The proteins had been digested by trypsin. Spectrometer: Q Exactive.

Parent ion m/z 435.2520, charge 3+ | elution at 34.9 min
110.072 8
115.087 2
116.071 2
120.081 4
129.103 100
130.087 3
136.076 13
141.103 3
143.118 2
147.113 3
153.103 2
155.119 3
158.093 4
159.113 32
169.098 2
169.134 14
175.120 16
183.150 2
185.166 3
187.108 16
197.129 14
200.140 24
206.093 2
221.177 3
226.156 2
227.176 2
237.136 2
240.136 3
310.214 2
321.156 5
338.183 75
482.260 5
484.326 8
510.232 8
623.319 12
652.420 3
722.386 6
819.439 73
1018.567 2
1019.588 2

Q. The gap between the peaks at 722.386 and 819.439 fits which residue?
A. For a gap of 97.053, the match is proline (P), with residue mass 97.053.

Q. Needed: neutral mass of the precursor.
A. Take the m/z, subtract 1.00728, multiply what remains by 3, and you get 1302.734 Da.

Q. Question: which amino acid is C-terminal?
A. Arginine (R)

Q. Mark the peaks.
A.
136.076  imm. Y
158.093  y(1)-17
159.113  a(2)
169.098  b(2)-18
169.134  internal PV-28
175.120  y(1)
187.108  b(2)
197.129  internal PV
200.140  internal AK
226.156  internal KP
310.214  internal PVI
321.156  y(2)-17
338.183  y(2)
482.260  internal PVIGD
510.232  y(4)
623.319  y(5)
722.386  y(6)
819.439  y(7)
1018.567  y(9)

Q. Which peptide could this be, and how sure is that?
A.
1. VSVAKPVIGDYR, probability 99%

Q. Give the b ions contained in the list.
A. b2.

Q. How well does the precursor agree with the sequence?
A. That is an error of +3.5 ppm, since the calculated m/z is 435.2505.

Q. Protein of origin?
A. Glutathione hydrolase proenzyme (ggt, A0A0B7GPJ9, Treponema phagedenis), residues 290 to 301.